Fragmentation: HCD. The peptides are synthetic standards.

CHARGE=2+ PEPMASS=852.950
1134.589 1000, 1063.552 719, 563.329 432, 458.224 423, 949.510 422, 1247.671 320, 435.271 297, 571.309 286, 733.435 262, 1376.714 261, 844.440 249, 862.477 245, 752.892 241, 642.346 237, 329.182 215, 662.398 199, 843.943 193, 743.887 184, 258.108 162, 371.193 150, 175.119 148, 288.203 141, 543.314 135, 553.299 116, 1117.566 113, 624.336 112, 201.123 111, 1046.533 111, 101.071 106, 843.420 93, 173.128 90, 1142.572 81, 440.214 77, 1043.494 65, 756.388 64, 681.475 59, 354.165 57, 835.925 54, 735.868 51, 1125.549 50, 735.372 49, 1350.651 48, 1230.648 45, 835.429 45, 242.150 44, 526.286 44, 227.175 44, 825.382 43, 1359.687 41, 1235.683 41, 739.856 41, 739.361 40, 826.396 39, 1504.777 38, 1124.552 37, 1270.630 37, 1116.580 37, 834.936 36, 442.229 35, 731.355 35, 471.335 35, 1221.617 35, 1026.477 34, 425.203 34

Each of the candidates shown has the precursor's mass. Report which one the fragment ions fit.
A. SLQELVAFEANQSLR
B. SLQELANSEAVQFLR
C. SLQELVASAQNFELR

SLQELANSEAVQFLR (B).

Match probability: 0.99
Peak labels: imm(Q) at 101.071 | a2 at 173.128 | y1 at 175.119 | b2 at 201.123 | internal LQ at 242.150 | internal QE at 258.108 | y2 at 288.203 | b3 at 329.182 | internal LQE at 371.193 | y3 at 435.271 | b4-H2O at 440.214 | internal QELA at 442.229 | b4 at 458.224 | a5 at 543.314 | b5-H2O at 553.299 | y4 at 563.329 | b5 at 571.309 | y11 2+ at 624.336 | b6 at 642.346 | y5 at 662.398 | y6 at 733.435 | b7-NH3 at 739.361 | y13-H2O 2+ at 743.887 | y13 2+ at 752.892 | b7 at 756.388 | b8-NH3 at 826.396 | b8 at 843.420 | precursor-H2O 2+ at 843.943 | precursor-NH3 2+ at 844.440 | y7 at 862.477 | y8 at 949.510 | b10-NH3 at 1026.477 | b10 at 1043.494 | y9-NH3 at 1046.533 | y9 at 1063.552 | y10-H2O at 1116.580 | y10-NH3 at 1117.566 | b11-H2O at 1124.552 | b11-NH3 at 1125.549 | y10 at 1134.589 | b11 at 1142.572 | y11-NH3 at 1230.648 | y11 at 1247.671 | b12 at 1270.630 | y12-NH3 at 1359.687 | y12 at 1376.714 | y13 at 1504.777